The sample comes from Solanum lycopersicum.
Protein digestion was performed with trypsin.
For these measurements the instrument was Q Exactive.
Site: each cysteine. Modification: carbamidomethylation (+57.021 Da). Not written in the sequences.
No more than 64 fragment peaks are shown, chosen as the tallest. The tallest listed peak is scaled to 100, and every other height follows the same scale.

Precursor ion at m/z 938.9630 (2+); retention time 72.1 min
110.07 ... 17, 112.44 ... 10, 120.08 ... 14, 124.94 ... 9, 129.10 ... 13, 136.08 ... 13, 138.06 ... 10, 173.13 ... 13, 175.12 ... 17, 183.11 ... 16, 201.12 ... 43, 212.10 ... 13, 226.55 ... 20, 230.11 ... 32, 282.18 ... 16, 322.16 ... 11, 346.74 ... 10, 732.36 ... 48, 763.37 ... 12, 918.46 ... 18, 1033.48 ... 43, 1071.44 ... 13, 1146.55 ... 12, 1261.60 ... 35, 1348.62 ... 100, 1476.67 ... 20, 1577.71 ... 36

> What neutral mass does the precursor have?
That works out to 1875.911 Da: (m/z − 1.00728) × 2.

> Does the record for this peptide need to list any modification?
No, none to report.

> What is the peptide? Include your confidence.
VTVTQSDIDSVAEEVER
Est. probability: 0.99

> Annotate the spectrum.
a2 173.13, y1 175.12, b2-H2O 183.11, b2 201.12, internal TQ-H2O 212.10, internal TQ 230.11, b3-H2O 282.18, y6 732.36, y8 918.46, y9 1033.48, y10 1146.55, y11 1261.60, y12 1348.62, y13 1476.67, y14 1577.71